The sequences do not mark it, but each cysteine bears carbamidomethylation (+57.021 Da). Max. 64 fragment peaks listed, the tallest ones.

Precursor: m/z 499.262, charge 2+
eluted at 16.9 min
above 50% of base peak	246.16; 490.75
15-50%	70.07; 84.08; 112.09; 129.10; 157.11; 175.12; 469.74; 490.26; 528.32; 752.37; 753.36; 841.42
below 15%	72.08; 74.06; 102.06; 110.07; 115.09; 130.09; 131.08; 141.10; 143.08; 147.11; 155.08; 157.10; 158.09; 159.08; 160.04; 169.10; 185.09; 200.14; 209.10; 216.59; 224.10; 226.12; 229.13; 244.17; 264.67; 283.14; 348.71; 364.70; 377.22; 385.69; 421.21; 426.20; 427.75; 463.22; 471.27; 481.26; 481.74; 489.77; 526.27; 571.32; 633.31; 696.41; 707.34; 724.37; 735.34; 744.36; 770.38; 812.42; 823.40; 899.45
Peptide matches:
#1 RPGAGSPEAR: confident
Monoisotopic mass: 996.5101 Da; Share of listed intensity explained: 62%; Backbone bonds with an ion: 4 of 9; Source protein: W2 domain-containing protein (Esi_0163_0043, D7FM33); Location: 402-411; Neutral mass: 996.509 Da; Residues whose order the peaks leave open: P2-S6, P7-E8
Interpreted peaks: 70.07 is Imm-P; 102.06 is Imm-E; 112.09 is Imm-R-NH3; 155.08 is internal PG; 157.10 is internal SP-CO; 157.11 is y1-H2O; 158.09 is y1-NH3; 175.12 is y1; 185.09 is internal SP; 226.12 is internal PGA; 229.13 is y2-NH3; 246.16 is y2; 283.14 is internal PGAG; 421.21 is y9(2+); 490.26 is prec-H2O(2+); 490.75 is prec-NH3(2+); 526.27 is b6; 724.37 is a8; 735.34 is b8-NH3; 752.37 is b8; 823.40 is b9; 841.42 is y9

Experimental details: The sample was sourced from Ectocarpus siliculosus. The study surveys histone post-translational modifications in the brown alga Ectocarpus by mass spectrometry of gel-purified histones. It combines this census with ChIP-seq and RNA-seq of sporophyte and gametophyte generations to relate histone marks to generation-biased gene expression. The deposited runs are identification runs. Experimental condition: strain: Ec32; material: histones from isolated nuclei; extract: acid-extracted histones, SDS-PAGE gel band, protease digest. The protease here was trypsin. Instrument used: Q Exactive HF-X. Fragmentation used: HCD.